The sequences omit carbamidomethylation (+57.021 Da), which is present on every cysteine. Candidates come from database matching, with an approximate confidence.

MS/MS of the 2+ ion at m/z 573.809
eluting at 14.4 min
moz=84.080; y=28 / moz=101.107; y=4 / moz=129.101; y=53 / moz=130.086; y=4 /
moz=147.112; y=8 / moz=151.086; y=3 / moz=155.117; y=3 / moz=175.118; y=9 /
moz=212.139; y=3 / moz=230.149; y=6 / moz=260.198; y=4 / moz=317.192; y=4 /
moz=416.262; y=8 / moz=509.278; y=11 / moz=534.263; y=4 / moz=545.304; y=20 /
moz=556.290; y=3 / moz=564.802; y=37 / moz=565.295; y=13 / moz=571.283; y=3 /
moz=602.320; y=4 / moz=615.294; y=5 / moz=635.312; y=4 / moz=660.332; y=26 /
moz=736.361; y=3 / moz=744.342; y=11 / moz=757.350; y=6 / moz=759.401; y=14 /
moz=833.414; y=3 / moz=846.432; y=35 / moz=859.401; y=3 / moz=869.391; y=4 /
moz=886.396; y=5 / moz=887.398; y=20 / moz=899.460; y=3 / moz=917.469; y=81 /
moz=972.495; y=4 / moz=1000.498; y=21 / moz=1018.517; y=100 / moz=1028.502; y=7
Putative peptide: KTASVDEVAAR (prob. 99%)
Mods: none | Chemical formula: C47H83N15O18 | Intensity explained: 72% | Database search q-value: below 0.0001 | Source protein: Uncharacterized protein (TGME49_309600, A0A125YR84) | Position in protein: 550-560 | Species: Toxoplasma gondii | Neutral mass: 1145.603 Da
Peak identities: y1 175.118, y3 317.192, y4 416.262, y5 545.304, y6 660.332, y7 759.401, y8 846.432, y9 917.469, y10 1018.517, b2 230.149, b6 602.320, b10 972.495, y9-H2O 899.460, y10-H2O 1000.498, b2-H2O 212.139, a1 101.107, precursor-H2O^2 564.802, precursor-NH3^2 565.295, imm. K-NH3 84.080

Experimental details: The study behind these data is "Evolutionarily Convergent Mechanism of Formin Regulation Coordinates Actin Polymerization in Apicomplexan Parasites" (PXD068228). The sample comes from Toxoplasma gondii ME49. The sample: strain: ME49; extract: in-gel tryptic digest. The proteins were cleaved with trypsin. Mass spectrometer: Orbitrap Eclipse.